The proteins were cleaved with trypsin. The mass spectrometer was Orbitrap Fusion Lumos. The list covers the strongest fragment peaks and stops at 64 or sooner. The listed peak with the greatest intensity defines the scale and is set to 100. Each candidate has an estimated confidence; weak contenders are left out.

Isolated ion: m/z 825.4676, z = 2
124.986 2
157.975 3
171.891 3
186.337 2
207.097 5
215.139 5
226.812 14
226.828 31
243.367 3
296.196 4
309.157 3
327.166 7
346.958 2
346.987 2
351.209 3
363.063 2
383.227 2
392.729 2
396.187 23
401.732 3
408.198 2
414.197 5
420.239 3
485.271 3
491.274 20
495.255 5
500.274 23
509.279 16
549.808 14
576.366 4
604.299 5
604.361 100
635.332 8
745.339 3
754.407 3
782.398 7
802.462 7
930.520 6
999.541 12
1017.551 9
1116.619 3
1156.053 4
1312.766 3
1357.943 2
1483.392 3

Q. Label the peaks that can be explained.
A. 207.097 = y2 +TS, 420.239 = b1 +[TMTpro]-D, 491.274 = b2 +A, 604.361 = b3 +I, 802.462 = b5 +PT, 930.520 = b6 +Q, 1017.551 = b7 +S, 1116.619 = b8 +V, 999.541 = b7-H2O, 576.366 = a3, 215.139 = internal LT, 309.157 = internal PTQ-H2O, 327.166 = internal PTQ, 383.227 = internal AIPT, 414.197 = internal PTQS

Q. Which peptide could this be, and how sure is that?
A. [TMTpro]-DAIPTQSVLTITS
Probability correct: 0.99
Also possible: n/a

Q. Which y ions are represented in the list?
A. y2.

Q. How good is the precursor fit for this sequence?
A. The theoretical value, m/z 825.4677, yields a relative error of -0.1 ppm.

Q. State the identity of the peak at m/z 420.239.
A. The signal at m/z 420.239 corresponds to b1, namely the first residue (D), charge 1+.

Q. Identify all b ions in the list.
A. b1, b2, b3, b5, b6, b7 and b8.